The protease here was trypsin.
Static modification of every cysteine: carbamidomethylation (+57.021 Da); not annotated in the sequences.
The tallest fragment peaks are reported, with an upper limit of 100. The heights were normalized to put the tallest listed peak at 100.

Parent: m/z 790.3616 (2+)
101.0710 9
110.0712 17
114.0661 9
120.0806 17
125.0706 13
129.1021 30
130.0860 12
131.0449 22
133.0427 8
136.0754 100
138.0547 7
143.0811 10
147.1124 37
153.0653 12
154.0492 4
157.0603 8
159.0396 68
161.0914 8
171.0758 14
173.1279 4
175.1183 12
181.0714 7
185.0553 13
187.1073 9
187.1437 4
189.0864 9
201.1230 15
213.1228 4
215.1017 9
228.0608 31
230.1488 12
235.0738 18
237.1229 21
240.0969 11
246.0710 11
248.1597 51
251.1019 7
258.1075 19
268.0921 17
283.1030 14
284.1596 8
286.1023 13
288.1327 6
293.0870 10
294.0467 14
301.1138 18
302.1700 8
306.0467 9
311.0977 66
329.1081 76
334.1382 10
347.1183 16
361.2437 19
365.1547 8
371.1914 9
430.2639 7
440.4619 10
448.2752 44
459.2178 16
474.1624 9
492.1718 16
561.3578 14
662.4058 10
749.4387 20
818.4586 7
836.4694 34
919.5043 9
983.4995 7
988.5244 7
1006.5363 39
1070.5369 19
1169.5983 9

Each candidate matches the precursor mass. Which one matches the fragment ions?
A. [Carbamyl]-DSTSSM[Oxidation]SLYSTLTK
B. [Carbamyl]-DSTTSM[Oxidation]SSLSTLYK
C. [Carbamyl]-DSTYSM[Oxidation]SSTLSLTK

The answer is C. b and y ions matched in the spectrum: 6 for A, 4 for B and 13 for C.

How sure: probable, 90%
Peaks accounted for: 147.1124 -> y1, 248.1597 -> y2, 361.2437 -> y3, 448.2752 -> y4, 561.3578 -> y5, 662.4058 -> y6, 749.4387 -> y7, 836.4694 -> y8, 983.4995 -> y9, 1070.5369 -> y10, 159.0396 -> b1, 246.0710 -> b2, 347.1183 -> b3, 129.1021 -> y1-H2O, 130.0860 -> y1-NH3, 230.1488 -> y2-H2O, 430.2639 -> y4-H2O, 818.4586 -> y8-H2O, 919.5043 -> y9-CH4SO, 1006.5363 -> y10-CH4SO, 1169.5983 -> y11-CH4SO, 228.0608 -> b2-H2O, 329.1081 -> b3-H2O, 492.1718 -> b4-H2O, 131.0449 -> a1, 161.0914 -> internal ST-CO, 171.0758 -> internal ST-H2O, 173.1279 -> internal LS-CO, 189.0864 -> internal ST, 201.1230 -> internal LS, 235.0738 -> internal SM[Oxidation], 251.1019 -> internal YS, 284.1596 -> internal STL-H2O, 302.1700 -> internal STL, 136.0754 -> imm. Y